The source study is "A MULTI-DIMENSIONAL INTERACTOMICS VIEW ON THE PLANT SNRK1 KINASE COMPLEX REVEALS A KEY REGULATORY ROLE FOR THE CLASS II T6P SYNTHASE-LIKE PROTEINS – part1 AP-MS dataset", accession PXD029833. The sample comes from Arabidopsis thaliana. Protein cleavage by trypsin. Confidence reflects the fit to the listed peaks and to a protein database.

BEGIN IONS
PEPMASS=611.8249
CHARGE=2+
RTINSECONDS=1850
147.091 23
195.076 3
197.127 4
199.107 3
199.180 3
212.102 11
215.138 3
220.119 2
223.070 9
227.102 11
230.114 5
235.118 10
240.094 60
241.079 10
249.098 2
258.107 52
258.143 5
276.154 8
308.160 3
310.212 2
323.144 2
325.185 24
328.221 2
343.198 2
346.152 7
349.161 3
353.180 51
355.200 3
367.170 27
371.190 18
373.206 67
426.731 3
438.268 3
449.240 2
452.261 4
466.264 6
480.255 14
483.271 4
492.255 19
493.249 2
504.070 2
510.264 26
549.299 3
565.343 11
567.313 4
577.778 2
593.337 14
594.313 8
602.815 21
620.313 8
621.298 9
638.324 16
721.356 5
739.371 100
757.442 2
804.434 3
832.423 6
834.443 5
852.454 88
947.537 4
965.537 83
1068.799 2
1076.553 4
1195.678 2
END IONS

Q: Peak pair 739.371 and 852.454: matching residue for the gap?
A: Difference 113.083, in line with leucine or isoleucine (L/I) (residue mass 113.084).

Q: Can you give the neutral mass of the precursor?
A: First m/z − 1.00728, then × 2: 1221.635 Da.

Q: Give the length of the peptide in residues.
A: Peptide length = 10 residues.

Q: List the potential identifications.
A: EQLLTQHPEK
Posterior probability: 0.99

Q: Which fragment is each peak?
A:
  197.127 int LT-H2O
  199.107 int PE-CO
  215.138 int LT
  227.102 int PE
  230.114 a2
  235.118 int HP
  240.094 b2-H2O
  241.079 b2-NH3
  258.107 b2
  258.143 y2-H2O
  276.154 y2
  310.212 int LLT-H2O
  328.221 int LLT
  343.198 a3
  349.161 int TQH-H2O
  353.180 b3-H2O
  355.200 y3-H2O
  367.170 int TQH
  371.190 b3
  373.206 y3
  426.731 y7++
  466.264 b4-H2O
  480.255 int LTQH
  483.271 y8++
  492.255 y4-H2O
  510.264 y4
  567.313 b5-H2O
  602.815 precursor-H2O++
  620.313 y5-H2O
  621.298 y5-NH3
  638.324 y5
  721.356 y6-H2O
  739.371 y6
  832.423 b7-H2O
  834.443 y7-H2O
  852.454 y7
  965.537 y8